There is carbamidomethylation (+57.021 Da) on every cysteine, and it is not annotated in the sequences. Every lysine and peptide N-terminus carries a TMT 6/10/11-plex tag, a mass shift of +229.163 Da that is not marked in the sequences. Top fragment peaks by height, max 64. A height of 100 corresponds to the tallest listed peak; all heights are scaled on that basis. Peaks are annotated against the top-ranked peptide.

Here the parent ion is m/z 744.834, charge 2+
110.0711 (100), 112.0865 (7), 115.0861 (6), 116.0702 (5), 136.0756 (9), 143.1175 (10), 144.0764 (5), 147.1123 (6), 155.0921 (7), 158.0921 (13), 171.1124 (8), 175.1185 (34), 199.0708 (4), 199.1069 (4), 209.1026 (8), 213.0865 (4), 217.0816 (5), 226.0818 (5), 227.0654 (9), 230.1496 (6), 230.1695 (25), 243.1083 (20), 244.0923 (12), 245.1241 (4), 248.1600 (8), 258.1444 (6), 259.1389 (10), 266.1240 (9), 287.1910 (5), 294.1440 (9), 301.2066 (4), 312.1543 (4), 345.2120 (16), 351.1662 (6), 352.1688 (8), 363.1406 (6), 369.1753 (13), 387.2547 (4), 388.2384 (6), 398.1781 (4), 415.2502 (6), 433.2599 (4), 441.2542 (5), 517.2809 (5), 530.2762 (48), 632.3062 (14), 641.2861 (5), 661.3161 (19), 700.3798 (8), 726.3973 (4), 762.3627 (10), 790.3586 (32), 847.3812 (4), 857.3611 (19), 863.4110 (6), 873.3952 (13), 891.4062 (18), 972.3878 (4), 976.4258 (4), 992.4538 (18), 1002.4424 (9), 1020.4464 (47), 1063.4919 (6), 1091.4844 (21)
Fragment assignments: 398.1781 (y3+); 287.1910 (b1+); 415.2502 (b2+); 530.2762 (b3+); 661.3161 (b4+); 790.3586 (b5+); 891.4062 (b6+); 1020.4464 (b7+); 1091.4844 (b8+); 243.1083 (y2-H2O+); 244.0923 (y2-NH3+); 873.3952 (b6-H2O+); 1002.4424 (b7-H2O+); 387.2547 (a2+); 762.3627 (a5+); 863.4110 (a6+); 992.4538 (a7+); 1063.4919 (a8+); 209.1026 (int AH); 266.1240 (int HQ); 110.0711 (Imm-H); 230.1695 (cleaved tag)
First choice: GQDMETEAHQN
Confidence: almost certain, 99%
Mods: only the fixed ones
Intensity explained: 58%
Bond coverage: 8 of 10
Neutral mass: 1487.653 Da
Termini: one end was not made by the enzyme
Order not fixed by the main ion series: H9-N11

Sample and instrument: The sample comes from Homo sapiens. The digestion used trypsin. MS instrument: Q Exactive.